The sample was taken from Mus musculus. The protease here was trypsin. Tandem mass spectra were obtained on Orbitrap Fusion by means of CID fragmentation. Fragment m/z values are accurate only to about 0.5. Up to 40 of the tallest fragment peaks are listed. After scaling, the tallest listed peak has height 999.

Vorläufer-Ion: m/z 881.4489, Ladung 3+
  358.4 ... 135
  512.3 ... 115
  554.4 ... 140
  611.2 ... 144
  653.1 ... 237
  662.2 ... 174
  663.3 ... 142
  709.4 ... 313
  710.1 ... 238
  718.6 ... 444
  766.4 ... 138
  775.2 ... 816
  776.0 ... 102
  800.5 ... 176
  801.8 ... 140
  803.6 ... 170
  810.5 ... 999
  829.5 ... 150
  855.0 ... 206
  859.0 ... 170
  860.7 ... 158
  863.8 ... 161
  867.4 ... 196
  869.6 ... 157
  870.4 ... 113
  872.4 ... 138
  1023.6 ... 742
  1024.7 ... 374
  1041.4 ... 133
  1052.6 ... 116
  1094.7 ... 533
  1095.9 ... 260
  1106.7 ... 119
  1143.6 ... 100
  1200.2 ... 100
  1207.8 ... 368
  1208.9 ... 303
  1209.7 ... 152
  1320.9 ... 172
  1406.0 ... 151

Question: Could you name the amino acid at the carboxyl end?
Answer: Histidine, symbol H.

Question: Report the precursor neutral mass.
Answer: 2641.325 Da, from (m/z − 1.00728) × 3.

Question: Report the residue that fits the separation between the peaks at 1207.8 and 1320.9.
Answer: A difference of 113.1 is observed; it matches leucine or isoleucine (L/I), residue mass 113.1.

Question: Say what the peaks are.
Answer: y5 (512.3), y9 (1023.6), y10 (1094.7), y11 (1207.8), y12 (1320.9), b5 (800.5), b7^2+ (554.4), b10^2+ (662.2), b11^2+ (718.6), b12^2+ (775.2), b13^2+ (810.5), b14^2+ (859.0), b11-H2O^2+ (709.4), b13-H2O^2+ (801.8), y9 isotope (1024.7), y10 isotope (1095.9)

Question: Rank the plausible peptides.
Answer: [TMT6plex]-FTGQHFC[Carbamidomethyl]GGTLIAPEWVLTAAH (99%)

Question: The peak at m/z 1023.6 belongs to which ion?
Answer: The peak at m/z 1023.6 is y9: the last 9 residues (PEWVLTAAH), charge 1+.

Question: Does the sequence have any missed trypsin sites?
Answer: No, none.

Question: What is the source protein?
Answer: Plasminogen (Plg, P20918), residues 603 to 624.